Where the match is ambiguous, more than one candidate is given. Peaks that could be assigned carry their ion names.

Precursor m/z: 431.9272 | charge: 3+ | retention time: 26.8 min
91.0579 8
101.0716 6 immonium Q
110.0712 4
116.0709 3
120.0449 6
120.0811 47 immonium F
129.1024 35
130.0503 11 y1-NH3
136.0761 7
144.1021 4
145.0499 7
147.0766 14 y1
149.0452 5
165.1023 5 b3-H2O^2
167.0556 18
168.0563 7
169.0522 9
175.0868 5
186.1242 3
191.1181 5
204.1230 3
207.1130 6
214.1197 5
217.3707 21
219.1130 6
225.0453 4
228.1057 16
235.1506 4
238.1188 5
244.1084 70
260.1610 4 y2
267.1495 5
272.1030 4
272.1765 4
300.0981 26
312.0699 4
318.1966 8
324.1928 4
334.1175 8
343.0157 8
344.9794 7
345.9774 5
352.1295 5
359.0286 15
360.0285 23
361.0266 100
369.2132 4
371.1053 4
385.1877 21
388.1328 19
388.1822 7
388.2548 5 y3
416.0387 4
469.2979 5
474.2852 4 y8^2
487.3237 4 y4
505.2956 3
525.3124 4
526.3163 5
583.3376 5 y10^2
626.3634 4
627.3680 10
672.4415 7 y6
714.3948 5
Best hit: KAFFQGKVKIQ, probability 99%
Modified residues: none
Chemical formula: C62H100N16O14
Calculated mass: 1292.7605 Da
Matched intensity: 16%
Cleavages seen: 7 of 10
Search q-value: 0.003
From protein: Sterol carrier protein 2 (HERILL_LOCUS1916, A0A7R8YMX0)
Protein positions: 468-478
Taxon: Hermetia illucens
Observed mass: 1292.760 Da
Residues whose order the peaks leave open: A2-F3, F4-Q5, G6-K7

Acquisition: organism=Hermetia illucens. Conditions of this sample: material: whole larvae; time: fifth-instar larvae, 24 h after challenge; treatment: untreated control; extract: 8 M urea lysate, ultrafiltration filtrate (peptides). Digestion protocol: none (no protease). Fragmentation: HCD; instrument: Q Exactive HF-X.